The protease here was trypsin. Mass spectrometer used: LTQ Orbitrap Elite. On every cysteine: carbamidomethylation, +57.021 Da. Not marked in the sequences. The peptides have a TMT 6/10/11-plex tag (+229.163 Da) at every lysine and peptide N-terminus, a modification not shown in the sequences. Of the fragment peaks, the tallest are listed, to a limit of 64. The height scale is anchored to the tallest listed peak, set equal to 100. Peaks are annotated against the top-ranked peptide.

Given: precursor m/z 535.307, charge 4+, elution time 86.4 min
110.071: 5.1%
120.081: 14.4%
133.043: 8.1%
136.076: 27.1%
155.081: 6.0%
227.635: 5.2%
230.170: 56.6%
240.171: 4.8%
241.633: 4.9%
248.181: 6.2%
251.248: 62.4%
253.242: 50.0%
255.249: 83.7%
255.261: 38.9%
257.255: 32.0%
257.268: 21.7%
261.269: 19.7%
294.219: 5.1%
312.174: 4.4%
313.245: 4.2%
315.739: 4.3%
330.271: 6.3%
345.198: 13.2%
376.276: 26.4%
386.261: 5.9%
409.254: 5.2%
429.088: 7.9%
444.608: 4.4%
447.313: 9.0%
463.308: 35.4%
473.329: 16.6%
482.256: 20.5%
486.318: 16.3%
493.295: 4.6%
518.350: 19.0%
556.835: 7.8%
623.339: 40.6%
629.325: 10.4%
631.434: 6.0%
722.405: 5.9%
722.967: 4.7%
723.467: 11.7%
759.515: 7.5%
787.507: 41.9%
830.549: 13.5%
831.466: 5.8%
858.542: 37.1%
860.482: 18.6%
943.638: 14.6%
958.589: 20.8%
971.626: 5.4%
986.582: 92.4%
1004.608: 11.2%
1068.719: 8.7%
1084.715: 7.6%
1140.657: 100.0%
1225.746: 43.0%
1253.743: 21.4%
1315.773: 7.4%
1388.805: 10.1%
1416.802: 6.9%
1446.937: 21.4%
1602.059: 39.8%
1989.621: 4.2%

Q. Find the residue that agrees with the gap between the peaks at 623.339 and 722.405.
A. A difference of 99.066 is observed; it matches valine (V), residue mass 99.068.

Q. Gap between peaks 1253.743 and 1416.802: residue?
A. Spacing 163.059 -> tyrosine (Y), residue mass 163.063.

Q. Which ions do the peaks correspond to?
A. y1 +K = 376.276 | y2 +S = 463.308 | y3 +C = 623.339 | y3²⁺ = 312.174 | y4 +V = 722.405 | b1 +D = 345.198 | b2 +H = 482.256 | b2²⁺ = 241.633 | b3 +F = 629.325 | b4 +K = 986.582 | b6 +PG = 1140.657 | b7 +I = 1253.743 | b8 +Y = 1416.802 | a4 = 958.589 | a7 = 1225.746 | a8 = 1388.805 | Imm-H = 110.071 | Imm-F = 120.081 | Imm-C(cam) = 133.043 | Imm-Y = 136.076 | intact tag = 230.170

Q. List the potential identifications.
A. DHFKPGIYVCSK
Confidence: 99%
Probable co-eluting peptide: KAEALIAAK, 3+, precursor 534.69. Ions: y2 = 447.313 | y3 = 518.350 | y4 = 631.434 | b3 = 787.507 | b4 = 858.542 | b5 = 971.626 | b6 = 1084.715